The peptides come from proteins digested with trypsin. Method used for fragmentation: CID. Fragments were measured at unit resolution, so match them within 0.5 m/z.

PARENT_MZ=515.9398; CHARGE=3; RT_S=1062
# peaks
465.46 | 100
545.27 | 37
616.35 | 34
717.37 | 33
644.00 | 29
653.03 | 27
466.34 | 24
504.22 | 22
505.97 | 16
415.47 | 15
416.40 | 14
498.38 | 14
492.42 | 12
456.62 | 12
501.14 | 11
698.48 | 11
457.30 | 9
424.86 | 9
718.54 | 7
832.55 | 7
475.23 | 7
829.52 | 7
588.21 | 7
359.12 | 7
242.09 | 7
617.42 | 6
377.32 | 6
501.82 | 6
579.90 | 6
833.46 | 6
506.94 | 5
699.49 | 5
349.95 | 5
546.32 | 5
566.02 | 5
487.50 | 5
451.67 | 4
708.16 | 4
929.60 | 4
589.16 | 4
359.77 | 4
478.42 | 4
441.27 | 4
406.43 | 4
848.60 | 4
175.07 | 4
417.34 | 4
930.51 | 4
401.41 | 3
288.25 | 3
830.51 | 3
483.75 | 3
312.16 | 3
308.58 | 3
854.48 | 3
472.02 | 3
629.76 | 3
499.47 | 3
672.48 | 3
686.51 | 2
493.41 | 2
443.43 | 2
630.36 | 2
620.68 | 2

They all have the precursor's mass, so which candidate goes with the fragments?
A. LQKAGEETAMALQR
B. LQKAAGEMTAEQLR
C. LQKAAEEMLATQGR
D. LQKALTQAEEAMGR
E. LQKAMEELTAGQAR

B, LQKAAGEMTAEQLR. Per candidate, the matched b and y ions number 10 for A, 24 for B, 8 for C, 8 for D and 12 for E.

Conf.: 99%
Peak identities:
  175.07 y1
  242.09 b2
  288.25 y2
  415.47 b8^2+
  424.86 y7^2+
  441.27 b4
  456.62 b9-H2O^2+
  465.46 b9^2+
  492.42 b10-H2O^2+
  501.14 b10^2+
  545.27 y4
  546.32 y4 isotope
  616.35 y5
  617.42 y5 isotope
  644.00 y12-H2O^2+
  653.03 y12^2+
  686.51 b13^2+
  698.48 b7
  717.37 y6
  718.54 y6 isotope
  829.52 b8
  830.51 b8 isotope